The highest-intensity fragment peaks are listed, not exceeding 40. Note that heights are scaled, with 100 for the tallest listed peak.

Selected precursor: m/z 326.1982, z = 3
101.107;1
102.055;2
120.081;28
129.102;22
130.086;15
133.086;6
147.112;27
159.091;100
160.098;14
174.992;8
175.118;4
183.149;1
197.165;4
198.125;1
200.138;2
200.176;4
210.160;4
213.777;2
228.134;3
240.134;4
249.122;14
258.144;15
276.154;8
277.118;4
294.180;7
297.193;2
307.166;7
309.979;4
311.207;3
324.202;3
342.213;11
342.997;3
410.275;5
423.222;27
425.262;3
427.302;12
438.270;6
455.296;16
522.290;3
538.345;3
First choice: KVNLVFEK, firm, 99%
Elemental formula: C46H77N11O12
Calculated mass: 975.5753 Da
Precursor mass error: -2.6 ppm
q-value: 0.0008
Protein: Cingulin-like protein 1 (Cgnl1, Q6AW69)
Protein positions: 573-580
Taxon: Mus musculus
Precursor neutral mass: 975.573 Da
Fragment assignments: F immonium (120.08) | y1 (147.11) | y3 (423.22) | y1-18 (129.10) | b4 (455.30) | y1-17 (130.09) | y2-18 (258.14) | internal-FE-28 (249.12) | a4 (427.30) | b3 (342.21) | y2 (276.15) | b4-17 (438.27) | internal-FE (277.12) | a2 (200.18) | b2-18 (210.16) | y4 (522.29) | internal-NL (228.13) | b3-18 (324.20) | internal-NL-28 (200.14) | E immonium (102.06) | a1 (101.11)

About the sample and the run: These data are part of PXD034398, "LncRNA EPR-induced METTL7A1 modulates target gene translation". The sample comes from Mus musculus. Protease: trypsin. These spectra were measured on Q Exactive.